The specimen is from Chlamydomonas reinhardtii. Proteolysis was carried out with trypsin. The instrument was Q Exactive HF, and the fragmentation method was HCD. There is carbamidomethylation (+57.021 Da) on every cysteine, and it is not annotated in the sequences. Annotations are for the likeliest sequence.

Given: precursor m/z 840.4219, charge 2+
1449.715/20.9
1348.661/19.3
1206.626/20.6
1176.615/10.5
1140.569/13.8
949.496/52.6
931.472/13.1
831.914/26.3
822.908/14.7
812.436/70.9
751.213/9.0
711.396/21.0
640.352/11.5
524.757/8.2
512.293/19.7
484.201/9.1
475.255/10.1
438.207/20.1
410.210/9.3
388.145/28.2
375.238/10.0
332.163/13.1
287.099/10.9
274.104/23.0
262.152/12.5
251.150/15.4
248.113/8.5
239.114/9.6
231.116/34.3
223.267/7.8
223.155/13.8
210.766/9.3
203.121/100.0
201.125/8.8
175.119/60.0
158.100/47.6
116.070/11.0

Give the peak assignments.
y1	175.119
int VT	201.125
a2	203.121
int IH-CO	223.155
b2	231.116
int HT	239.114
int IH	251.150
y2	262.152
int TGD	274.104
int GDN	287.099
b3	332.163
y3	375.238
int TGDN	388.145
int HTAQ	438.207
y8++	475.255
y4	512.293
y5	640.352
y6	711.396
y7	812.436
prec-NH3++	831.914
y8-H2O	931.472
y8	949.496
y10	1176.615
y12	1348.661
y13	1449.715

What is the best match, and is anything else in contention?
MVTGDNIHTAQHISR
Certainty: 0.99

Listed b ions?
b2 and b3.

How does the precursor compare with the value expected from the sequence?
With a calculated m/z of 840.4177, the error comes to +4.9 ppm.

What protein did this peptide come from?
Calcium-transporting ATPase (CHLRE_02g145100v5, A0A2K3E3U6), residues 607 to 621.

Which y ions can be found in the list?
y1, y2, y3, y4, y5, y6, y7, y8, y10, y12 and y13.